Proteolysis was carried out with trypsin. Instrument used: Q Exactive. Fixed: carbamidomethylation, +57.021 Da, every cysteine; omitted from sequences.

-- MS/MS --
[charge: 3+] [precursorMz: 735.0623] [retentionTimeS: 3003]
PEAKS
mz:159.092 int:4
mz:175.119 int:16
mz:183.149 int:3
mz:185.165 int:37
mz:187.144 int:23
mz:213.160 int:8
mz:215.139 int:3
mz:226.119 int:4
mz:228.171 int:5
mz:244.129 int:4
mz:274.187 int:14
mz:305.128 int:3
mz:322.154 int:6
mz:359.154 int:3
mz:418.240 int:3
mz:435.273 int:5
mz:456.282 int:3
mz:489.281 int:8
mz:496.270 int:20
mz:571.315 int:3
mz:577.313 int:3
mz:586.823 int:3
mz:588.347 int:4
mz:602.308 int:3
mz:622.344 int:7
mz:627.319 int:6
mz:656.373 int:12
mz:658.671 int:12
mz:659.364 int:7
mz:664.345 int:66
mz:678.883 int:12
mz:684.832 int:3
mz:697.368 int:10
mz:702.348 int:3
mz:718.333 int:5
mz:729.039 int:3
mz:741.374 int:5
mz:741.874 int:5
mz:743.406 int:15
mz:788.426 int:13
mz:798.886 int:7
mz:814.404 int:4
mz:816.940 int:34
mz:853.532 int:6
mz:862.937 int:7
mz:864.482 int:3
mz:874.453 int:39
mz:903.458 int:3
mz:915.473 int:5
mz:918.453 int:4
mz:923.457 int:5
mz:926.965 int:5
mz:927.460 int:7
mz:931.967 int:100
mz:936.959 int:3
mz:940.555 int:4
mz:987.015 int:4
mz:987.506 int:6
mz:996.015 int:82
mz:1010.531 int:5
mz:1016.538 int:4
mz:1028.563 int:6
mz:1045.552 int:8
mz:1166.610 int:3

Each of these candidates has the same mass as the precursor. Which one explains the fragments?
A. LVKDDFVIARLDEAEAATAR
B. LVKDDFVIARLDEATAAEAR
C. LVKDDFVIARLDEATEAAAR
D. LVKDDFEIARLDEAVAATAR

Option: D; peptide: LVKDDFEIARLDEAVAATAR.

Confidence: 99%
Peak assignments: 175.12 -> y1, 418.24 -> y4, 489.28 -> y5, 588.35 -> y6, 788.43 -> y8, 903.46 -> y9, 1016.54 -> y10, 586.82 -> y11++, 622.34 -> y12++, 678.88 -> y13++, 743.41 -> y14++, 816.94 -> y15++, 874.45 -> y16++, 931.97 -> y17++, 996.02 -> y18++, 664.35 -> y18+++, 1045.55 -> y19++, 697.37 -> y19+++, 213.16 -> b2, 456.28 -> b4, 571.32 -> b5, 923.46 -> y17-NH3++, 987.02 -> y18-H2O++, 987.51 -> y18-NH3++, 185.17 -> a2, 228.17 -> int. VK, 244.13 -> int. KD, 359.15 -> int. KDD